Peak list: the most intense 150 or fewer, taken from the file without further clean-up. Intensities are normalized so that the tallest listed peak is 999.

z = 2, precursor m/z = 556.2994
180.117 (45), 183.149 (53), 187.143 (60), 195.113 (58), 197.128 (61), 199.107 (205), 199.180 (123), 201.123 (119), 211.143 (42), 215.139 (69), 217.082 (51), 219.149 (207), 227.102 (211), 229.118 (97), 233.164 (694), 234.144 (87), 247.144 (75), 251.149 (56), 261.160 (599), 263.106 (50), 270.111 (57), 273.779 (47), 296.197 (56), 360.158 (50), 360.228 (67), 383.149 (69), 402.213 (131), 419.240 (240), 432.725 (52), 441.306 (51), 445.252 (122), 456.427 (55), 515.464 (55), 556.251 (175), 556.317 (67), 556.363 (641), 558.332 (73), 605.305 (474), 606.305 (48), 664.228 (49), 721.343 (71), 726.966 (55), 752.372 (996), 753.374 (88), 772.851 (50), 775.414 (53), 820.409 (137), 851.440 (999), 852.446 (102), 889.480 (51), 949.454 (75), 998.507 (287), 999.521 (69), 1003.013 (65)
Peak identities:
y(7)+: 851.440
y(6)+: 752.372
a(2)+: 233.164
b(2)+: 261.160
y(5)+: 605.305
y(8)+: 998.507
y(3)+: 419.240
internal EP: 227.102
internal FV-CO: 219.149
internal EP-CO: 199.107
y(3)-NH3+: 402.213
y(7)+ iso1: 852.446
y(6)+ iso1: 753.374
internal FV: 247.144
b(3)+: 360.228
y(5)+ iso1: 606.305
Sequences that fit:
1. IFVFGEPFR 99%
Calculated mass: 1110.5862 Da
Mass error: -1.8 ppm
Explained intensity: 63%
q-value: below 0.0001
Source protein: DUF2278 family protein (CT1868, Q8KBC1)
Position in protein: 107-115
Protein's organism: Chlorobaculum tepidum
Neutral mass: 1110.584 Da

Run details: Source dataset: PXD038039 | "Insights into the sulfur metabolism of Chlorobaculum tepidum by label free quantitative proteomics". Source species: Chlorobaculum tepidum TLS. The sample: material: whole cell lysate; time: 20 hours post incubation. Protein digestion was performed with trypsin. Fragmentation mode: HCD.